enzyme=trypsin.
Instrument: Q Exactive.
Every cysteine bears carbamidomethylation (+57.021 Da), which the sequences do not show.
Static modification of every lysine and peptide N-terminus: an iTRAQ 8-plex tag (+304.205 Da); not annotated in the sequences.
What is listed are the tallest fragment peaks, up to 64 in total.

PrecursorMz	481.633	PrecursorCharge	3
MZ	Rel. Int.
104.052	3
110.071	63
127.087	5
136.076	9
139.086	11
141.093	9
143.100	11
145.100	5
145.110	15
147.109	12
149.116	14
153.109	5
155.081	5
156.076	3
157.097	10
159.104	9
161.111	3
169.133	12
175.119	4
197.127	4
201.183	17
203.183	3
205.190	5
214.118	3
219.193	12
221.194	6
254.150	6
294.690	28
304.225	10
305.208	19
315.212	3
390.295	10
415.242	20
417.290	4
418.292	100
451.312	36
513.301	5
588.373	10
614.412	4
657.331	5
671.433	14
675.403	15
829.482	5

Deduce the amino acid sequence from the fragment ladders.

For precursor m/z 481.633 and charge 3+: neutral mass 1441.877 Da.

y series, reading in from the C-terminus, initial value water plus a proton (19.018):
y1 451.312: +432.294 = K(+304.21)
y2 588.373: +137.061 = H
y3 675.403: +87.030 = S
y5 829.482: +154.079 = perhaps G + P (order unknown)
Interval from the last y ion to the full peptide (MH+): 613.40 = an open gap

Stepping through the b ions from the N-terminus, beginning from a proton (1.007):
b1 418.292: +417.285 = L/I with the terminal +304.21
b3 614.412: +196.120 = perhaps P + V (order unknown)
b4 671.433: +57.021 = G

Across the two ladders, b 671.433 to the complement of y 675.403: 97.06 = P

The steps fix L[196.120]GPSHK, where a mass stands for residues that they leave open. Leu and Ile weigh the same, so both are written L.

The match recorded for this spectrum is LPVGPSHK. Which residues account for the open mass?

PV accounts for the 196.120 gap (calc. 196.121).
Calculated mass 1441.887 Da; observed 1441.877 Da.

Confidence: 0.98
Annotation:
- y1, 451.312
- y2, 588.373
- y2(2+), 294.690
- y3, 675.403
- y5, 829.482
- y5(2+), 415.242
- y7(2+), 513.301
- b1, 418.292
- b3, 614.412
- b4, 671.433
- a1, 390.295
- int(GP-CO), 127.087
- int(GP), 155.081
- int(VG), 157.097
- int(PV-CO), 169.133
- int(PV), 197.127
- int(PVG), 254.150
- H immonium, 110.071
- intact tag, 305.208